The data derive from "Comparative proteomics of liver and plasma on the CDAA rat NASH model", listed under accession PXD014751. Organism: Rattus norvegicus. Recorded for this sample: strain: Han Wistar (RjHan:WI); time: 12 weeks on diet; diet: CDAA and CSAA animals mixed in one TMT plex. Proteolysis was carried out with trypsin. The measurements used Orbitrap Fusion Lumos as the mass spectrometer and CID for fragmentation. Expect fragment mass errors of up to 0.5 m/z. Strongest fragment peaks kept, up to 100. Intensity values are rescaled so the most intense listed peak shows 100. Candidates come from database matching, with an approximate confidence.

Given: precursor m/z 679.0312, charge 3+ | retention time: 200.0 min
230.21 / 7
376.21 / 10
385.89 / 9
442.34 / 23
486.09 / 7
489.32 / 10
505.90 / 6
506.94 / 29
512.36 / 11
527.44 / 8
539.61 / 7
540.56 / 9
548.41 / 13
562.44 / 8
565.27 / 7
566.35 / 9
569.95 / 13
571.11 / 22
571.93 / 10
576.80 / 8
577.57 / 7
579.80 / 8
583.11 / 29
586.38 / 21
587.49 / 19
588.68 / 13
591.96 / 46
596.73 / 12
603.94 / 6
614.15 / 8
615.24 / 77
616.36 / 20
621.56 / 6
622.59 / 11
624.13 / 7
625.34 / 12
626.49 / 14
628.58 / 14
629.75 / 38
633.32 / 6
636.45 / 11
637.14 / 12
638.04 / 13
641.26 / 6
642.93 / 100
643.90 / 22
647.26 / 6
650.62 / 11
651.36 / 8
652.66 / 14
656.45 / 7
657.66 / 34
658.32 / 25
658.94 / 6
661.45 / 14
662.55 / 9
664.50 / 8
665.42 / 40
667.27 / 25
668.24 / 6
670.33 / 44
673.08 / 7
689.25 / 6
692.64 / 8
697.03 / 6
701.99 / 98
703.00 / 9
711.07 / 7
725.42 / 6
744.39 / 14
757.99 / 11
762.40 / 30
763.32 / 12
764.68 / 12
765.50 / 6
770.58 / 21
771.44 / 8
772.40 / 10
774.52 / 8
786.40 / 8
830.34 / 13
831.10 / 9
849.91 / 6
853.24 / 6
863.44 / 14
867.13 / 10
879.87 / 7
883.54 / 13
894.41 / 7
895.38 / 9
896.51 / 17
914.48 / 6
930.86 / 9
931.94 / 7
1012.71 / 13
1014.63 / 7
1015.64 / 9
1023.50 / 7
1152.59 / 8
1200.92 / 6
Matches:
#1 [+229.1629]-SIAVGLLEC[+57.0215]TFPNTGAR [0.90]
Modifications: a TMT 6/10/11-plex tag on the N-terminus and carbamidomethylation on C9; Calculated mass: 2034.0771 Da; Precursor mass error: -2.6 ppm; Share of listed intensity explained: 31%; Cleavages seen: 9 of 16; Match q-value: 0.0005; Protein match: Protein transport protein SEC23 (Sec23a, F7F6X6); Location: 269-285; Species: Rattus norvegicus; Cleavage: one end was not made by the enzyme; Stretches of unproven order: S1-G5, P12-T14, A16-R17
Peak identities: 615.24 y6, 762.40 y7 +F, 863.44 y8 +T, 1023.50 y9 +C[+57.0215], 512.36 y9++, 1152.59 y10 +E, 576.80 y10++, 633.32 y11++ +L, 657.66 b5, 770.58 b6 +L, 883.54 b7 +L, 1012.71 b8 +E, 506.94 b8++, 711.07 b11++ +C[+57.0215]TF, 867.13 b14++ +PNT, 895.38 b15++ +G, 744.39 y7-H2O, 628.58 b10-H2O++, 701.99 b11-H2O++, 616.36 y6 13C, 763.32 y7 13C, 771.44 b6 13C